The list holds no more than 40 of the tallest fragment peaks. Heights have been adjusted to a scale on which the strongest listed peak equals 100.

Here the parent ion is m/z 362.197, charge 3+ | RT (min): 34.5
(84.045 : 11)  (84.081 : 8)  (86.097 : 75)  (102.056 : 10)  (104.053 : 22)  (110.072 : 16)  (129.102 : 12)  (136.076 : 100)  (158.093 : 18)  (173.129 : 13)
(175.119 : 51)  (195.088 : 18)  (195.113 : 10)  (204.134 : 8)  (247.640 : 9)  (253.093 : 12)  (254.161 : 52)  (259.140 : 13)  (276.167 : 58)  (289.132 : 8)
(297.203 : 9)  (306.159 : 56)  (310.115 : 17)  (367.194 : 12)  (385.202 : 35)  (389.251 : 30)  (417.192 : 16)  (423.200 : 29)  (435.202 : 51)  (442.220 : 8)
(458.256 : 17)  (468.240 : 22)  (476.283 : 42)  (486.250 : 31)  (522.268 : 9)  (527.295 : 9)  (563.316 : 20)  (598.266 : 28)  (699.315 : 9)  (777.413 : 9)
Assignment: LGHDVSSITR - near certain
Mods: none | Elemental formula: C45H77N15O16 | Calculated mass: 1083.5673 Da | Protein's organism: Segatella baroniae | Measured neutral mass: 1083.569 Da | Order taken from the database: G2-H3
Peak identities: 86.097: imm L/I, 110.072: imm H, 158.093: y1-NH3+, 175.119: y1+, 195.088: GH internal, 253.093: HD internal, 259.140: y2-NH3+, 276.167: y2+, 310.115: GHD internal, 389.251: y3+, 423.200: b4+, 476.283: y4+, 486.250: y9++, 522.268: b5+, 563.316: y5+, 777.413: y7+
Probably mixed in: RPMTYEMR/3 at m/z 361.84, with 254.161: b2+, 306.159: y2+, 385.202: b3+, 435.202: y3+, 598.266: y4+, 699.315: y5+

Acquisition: The sample material stems from Segatella baroniae B14. Sample details: strain: B14; material: cells; medium: M2-B. The protein sample was treated with trypsin for digestion. Instrument: Q Exactive HF; fragmentation: HCD.